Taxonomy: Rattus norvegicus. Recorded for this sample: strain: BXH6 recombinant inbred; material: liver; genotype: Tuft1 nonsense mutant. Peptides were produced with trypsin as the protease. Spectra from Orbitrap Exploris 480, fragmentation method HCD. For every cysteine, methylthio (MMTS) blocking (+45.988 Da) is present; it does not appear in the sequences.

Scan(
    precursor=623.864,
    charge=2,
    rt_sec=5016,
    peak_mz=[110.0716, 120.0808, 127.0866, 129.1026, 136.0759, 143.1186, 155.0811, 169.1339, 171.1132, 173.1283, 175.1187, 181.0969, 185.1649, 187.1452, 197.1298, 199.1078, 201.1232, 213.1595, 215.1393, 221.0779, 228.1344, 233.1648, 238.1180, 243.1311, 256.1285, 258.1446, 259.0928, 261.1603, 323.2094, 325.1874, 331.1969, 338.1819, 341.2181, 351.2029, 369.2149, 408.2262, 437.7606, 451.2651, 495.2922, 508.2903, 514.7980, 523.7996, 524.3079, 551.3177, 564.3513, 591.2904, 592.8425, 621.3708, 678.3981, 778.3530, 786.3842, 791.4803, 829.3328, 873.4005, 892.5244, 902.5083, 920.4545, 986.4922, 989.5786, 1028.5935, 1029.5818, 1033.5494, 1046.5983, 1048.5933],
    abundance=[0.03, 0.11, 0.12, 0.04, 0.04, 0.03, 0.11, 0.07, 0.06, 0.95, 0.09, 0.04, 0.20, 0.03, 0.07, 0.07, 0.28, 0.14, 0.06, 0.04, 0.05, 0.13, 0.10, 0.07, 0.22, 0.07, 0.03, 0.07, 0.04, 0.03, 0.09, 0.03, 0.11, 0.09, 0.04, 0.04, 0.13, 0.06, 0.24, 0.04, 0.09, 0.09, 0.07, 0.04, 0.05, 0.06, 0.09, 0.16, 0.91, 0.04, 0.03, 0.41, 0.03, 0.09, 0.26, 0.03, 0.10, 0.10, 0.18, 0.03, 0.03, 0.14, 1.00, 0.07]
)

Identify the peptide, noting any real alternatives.
TVGPTLGGLLYR
Reliability: high, 99%

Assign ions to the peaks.
127.0866 internal-GP-CO | 136.0759 Y immonium | 143.1186 internal-LG-CO | 155.0811 internal-GP | 171.1132 internal-LG | 173.1283 a2 | 175.1187 y1 | 181.0969 internal-PT-H2O | 187.1452 internal-TL-CO | 197.1298 internal-TL-H2O | 199.1078 internal-PT | 201.1232 b2 | 215.1393 internal-TL | 228.1344 internal-LGG | 238.1180 internal-GPT-H2O | 256.1285 internal-GPT | 258.1446 b3 | 338.1819 y2 | 341.2181 internal-LGGL | 369.2149 internal-GPTL | 437.7606 y8-H2O^2 | 451.2651 y3 | 495.2922 y9^2 | 514.7980 y10-H2O^2 | 523.7996 y10^2 | 551.3177 b6-H2O | 564.3513 y4 | 621.3708 y5 | 678.3981 y6 | 791.4803 y7 | 892.5244 y8 | 989.5786 y9 | 1028.5935 y10-H2O | 1046.5983 y10

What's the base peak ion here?
For m/z 1046.5983, the assignment is y10: the last 10 residues (GPTLGGLLYR), charge 1+.

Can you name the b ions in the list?
b2 and b3.

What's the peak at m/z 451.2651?
At m/z 451.2651: y3, corresponding to the last 3 residues (LYR), charge 1+.

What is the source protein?
Solute carrier family 22 member 18 (Slc67a1, Q6AY78), residues 366 to 377; number of other genes with the same peptide: 1.